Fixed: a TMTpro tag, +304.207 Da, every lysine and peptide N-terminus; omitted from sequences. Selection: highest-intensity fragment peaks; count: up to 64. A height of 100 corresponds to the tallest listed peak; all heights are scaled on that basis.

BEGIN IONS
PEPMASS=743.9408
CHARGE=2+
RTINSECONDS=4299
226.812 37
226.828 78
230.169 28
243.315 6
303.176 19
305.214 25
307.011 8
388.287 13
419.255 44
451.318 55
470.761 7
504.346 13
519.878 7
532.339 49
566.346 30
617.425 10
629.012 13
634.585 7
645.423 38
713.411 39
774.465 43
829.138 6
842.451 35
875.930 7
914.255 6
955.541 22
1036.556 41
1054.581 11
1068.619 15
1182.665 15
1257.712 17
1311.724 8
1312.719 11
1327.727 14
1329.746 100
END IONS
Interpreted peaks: 305.214 cleaved tag; 419.255 b1; 451.318 y1; 504.346 a2; 532.339 b2; 566.346 y2; 617.425 a3; 645.423 b3; 713.411 y3; 774.465 b4; 842.451 y4; 955.541 y5; 1036.556 b6; 1068.619 y6
Best match: NLIEFDK
Confidence in the match: 99%
Modifications: only the fixed ones
Molecular formula: C56[13C]14H113N11[15N]4O19
Monoisotopic mass: 1485.8688 Da
Protein match: DUF4423 domain-containing protein (Bd3758, Q6MH07)
Residues: 72-78
Organism: Bdellovibrio bacteriovorus

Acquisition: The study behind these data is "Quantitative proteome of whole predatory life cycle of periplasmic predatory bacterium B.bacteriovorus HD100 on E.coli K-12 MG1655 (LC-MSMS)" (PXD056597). Taxon: Bdellovibrio bacteriovorus HD100. The proteins were cleaved with trypsin. Data acquired on Orbitrap Fusion Lumos.